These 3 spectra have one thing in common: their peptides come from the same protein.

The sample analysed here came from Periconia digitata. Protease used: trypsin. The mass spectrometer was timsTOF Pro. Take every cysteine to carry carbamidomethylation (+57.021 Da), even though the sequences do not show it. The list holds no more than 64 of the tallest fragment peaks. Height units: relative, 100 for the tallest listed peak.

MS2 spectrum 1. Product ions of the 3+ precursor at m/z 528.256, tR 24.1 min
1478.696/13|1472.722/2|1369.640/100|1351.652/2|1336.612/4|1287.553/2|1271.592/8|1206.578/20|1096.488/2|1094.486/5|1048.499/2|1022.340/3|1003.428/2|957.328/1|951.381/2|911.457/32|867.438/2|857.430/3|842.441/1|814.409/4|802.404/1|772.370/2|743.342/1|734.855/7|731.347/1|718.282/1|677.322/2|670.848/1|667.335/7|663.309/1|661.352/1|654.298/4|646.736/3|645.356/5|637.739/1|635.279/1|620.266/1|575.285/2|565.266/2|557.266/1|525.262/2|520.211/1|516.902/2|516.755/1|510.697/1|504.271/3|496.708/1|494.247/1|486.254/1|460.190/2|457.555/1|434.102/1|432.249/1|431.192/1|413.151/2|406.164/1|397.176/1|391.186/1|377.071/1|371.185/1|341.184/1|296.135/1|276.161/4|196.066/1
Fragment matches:
276.161,y2
296.135,internal-GTH
391.186,y3
486.254,y4-H2O
504.271,y4
575.285,y9++
654.298,b11++
667.335,y5
734.855,y12++
814.409,y6
911.457,y7
1048.499,y8
1206.578,y10
1351.652,y11-H2O
1369.640,y11
Peptide call: NVYGTHPFYLDTR, confident, 99%

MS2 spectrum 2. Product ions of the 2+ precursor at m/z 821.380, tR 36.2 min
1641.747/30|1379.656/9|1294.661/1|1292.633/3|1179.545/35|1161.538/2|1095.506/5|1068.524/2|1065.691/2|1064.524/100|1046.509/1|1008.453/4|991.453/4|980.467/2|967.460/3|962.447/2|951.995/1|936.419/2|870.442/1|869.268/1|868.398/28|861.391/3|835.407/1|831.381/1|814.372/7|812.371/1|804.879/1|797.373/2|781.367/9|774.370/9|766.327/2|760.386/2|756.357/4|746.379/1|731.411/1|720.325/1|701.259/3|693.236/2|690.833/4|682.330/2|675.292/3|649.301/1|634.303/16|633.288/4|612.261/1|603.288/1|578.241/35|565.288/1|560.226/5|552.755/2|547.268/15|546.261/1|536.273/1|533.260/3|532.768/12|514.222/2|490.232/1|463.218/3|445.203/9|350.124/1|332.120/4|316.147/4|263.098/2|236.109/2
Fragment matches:
263.098,b2
316.147,internal-SLD
332.120,b3-H2O
445.203,b4-H2O
463.218,b4
532.768,y10++
547.268,y5
560.226,b5-H2O
578.241,b5
634.303,y6
675.292,b6
756.357,b7-H2O
774.370,b7
781.367,y7
812.371,prec-H2O++
861.391,b8
868.398,y8
967.460,y9
980.467,a9
1008.453,b9
1046.509,y10-H2O
1064.524,y10
1095.506,b10
1161.538,y11-H2O
1179.545,y11
1292.633,y12
1379.656,y13
1641.747,prec
Peptide call: DFSLDPVSFSPSESK, confident, 99%

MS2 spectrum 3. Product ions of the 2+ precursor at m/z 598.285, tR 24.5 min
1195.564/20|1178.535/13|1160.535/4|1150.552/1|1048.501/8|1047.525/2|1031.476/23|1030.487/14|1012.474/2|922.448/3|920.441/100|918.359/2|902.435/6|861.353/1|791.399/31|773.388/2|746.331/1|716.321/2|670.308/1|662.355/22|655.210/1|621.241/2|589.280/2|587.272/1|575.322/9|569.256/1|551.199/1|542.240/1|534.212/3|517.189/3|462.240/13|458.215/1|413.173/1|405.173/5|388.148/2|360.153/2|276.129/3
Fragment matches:
276.129,b2
388.148,b3-NH3
405.173,b3
462.240,y3
517.189,b4-NH3
534.212,b4
575.322,y4
589.280,prec-H2O++
621.241,b5
662.355,y5
716.321,b6-H2O
773.388,y6-H2O
791.399,y6
902.435,y7-H2O
920.441,y7
1030.487,y8-H2O
1031.476,y8-NH3
1048.501,y8
1195.564,prec
Peptide call: FQEESITWR, confident, 99%

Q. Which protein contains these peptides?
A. alpha-glucosidase (PDIGIT_LOCUS1610, A0A9W4U4C5).

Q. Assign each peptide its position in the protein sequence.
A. NVYGTHPFYLDTR (292-304), FQEESITWR (363-371), DFSLDPVSFSPSESK (454-468).

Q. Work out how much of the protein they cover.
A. Coverage by residue: 37 of 1075 (3%).